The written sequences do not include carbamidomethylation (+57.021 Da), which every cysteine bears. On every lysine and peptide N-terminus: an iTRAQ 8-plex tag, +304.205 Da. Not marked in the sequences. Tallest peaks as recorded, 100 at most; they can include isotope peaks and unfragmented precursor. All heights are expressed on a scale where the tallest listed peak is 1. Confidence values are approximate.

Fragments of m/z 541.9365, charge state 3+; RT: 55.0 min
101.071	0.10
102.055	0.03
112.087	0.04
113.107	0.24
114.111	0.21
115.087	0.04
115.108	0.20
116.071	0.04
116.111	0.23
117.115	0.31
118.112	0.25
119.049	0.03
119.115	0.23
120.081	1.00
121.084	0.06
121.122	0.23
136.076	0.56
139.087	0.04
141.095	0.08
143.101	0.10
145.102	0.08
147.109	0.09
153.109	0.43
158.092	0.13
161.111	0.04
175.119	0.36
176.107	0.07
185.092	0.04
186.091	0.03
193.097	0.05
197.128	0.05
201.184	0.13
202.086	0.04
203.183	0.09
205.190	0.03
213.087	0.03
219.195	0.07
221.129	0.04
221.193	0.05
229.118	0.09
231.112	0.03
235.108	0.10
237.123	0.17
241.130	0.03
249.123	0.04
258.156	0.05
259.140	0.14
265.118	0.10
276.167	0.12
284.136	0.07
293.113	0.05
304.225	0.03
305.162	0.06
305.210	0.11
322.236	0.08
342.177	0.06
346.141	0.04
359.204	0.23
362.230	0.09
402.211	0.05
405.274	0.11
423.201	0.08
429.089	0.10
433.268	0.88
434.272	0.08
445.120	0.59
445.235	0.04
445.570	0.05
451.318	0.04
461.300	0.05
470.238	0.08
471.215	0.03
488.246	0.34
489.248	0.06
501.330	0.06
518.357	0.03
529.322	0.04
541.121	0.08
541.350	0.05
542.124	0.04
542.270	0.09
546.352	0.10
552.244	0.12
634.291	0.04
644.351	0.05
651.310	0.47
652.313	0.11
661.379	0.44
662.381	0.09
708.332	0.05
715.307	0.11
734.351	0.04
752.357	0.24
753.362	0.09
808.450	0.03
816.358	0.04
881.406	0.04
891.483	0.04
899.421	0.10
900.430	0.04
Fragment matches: 175.12 = y1 +R, 276.17 = y2 +T, 423.20 = y3 +M(+15.99), 552.24 = y4 +E, 715.31 = y5 +Y, 816.36 = y6 +T, 433.27 = b1 +Q, 546.35 = b2 +L, 661.38 = b3 +D, 808.45 = b4 +F, 158.09 = y1-NH3, 258.16 = y2-H2O, 259.14 = y2-NH3, 359.20 = y3-CH4SO, 488.25 = y4-CH4SO, 651.31 = y5-CH4SO, 752.36 = y6-CH4SO, 899.42 = y7-CH4SO, 644.35 = b3-NH3, 891.48 = b5-H2O, 405.27 = a1, 518.36 = a2, 101.07 = imm(Q), 102.06 = imm(E), 112.09 = imm(R-NH3), 136.08 = imm(Y), 305.21 = cleaved tag, 113.11 = reporter, 114.11 = reporter, 115.11 = reporter, 116.11 = reporter, 117.12 = reporter, 118.11 = reporter, 119.12 = reporter, 121.12 = reporter, 434.27 = b1 isotope, 489.25 = y4-CH4SO isotope, 652.31 = y5-CH4SO isotope, 662.38 = b3 isotope, 753.36 = y6-CH4SO isotope, 900.43 = y7-CH4SO isotope
Leading candidate: QLDFTYEM(+15.99)TR
Confidence in the match: near certain, 99%
Modified residues: oxidation on M8
Chemical formula: C64[13C]7H110N17[15N]O23S
Precursor error: -2.5 ppm
Intensity explained: 58%
Backbone bonds with an ion: 9 of 9
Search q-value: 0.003
From protein: WD repeat-containing protein 81 (Wdr81, D4A929)
Residues: 408-417
Order taken from the database: none

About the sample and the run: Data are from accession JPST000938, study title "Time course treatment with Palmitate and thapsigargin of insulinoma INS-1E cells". Species sampled: Rattus rattus. The sample: material: INS-1E insulinoma cells; strain: INS-1E. Protease: trypsin. The mass spectrometer used was LTQ Orbitrap Velos, with HCD as the fragmentation method.